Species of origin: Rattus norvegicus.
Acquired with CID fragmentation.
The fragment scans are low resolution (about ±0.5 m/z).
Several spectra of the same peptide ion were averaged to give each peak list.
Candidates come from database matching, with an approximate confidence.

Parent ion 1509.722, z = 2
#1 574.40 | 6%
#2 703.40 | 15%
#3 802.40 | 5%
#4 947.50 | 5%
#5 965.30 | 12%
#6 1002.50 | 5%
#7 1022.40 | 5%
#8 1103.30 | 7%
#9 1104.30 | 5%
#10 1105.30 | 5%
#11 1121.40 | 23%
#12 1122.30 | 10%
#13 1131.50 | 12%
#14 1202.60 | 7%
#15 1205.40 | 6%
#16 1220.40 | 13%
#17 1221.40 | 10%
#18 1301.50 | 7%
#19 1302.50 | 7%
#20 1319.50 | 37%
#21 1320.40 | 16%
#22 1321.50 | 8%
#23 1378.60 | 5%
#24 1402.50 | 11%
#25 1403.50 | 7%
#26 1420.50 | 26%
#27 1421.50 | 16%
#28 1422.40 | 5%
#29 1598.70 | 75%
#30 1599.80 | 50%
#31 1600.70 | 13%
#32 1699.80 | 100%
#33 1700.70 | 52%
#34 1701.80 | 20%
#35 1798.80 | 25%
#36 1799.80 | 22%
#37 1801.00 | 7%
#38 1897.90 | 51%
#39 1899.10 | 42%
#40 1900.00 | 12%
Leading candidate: DFEQEC[Carbamidomethyl]GVGVVVTPEQIEEAVEATINR, 0.99
Mods: carbamidomethylation on C6; Calculated monoisotopic mass: 3017.4288 Da; Cleavages seen: 12 of 26; Taxon: Rattus norvegicus
Ions assigned: 574.40 -> y5, 703.40 -> y6, 802.40 -> y7, 965.30 -> b8, 1002.50 -> y9, 1022.40 -> b9, 1103.30 -> b10-H2O, 1121.40 -> b10, 1122.30 -> b10 M+1, 1131.50 -> y10, 1202.60 -> b11-H2O, 1220.40 -> b11, 1221.40 -> b11 M+1, 1301.50 -> b12-H2O, 1319.50 -> b12, 1320.40 -> b12 M+1, 1378.60 -> y25 2+, 1402.50 -> b13-H2O, 1420.50 -> b13, 1421.50 -> b13 M+1, 1598.70 -> y14, 1599.80 -> y14 M+1, 1699.80 -> y15, 1700.70 -> y15 M+1, 1798.80 -> y16, 1799.80 -> y16 M+1, 1897.90 -> y17, 1899.10 -> y17 M+1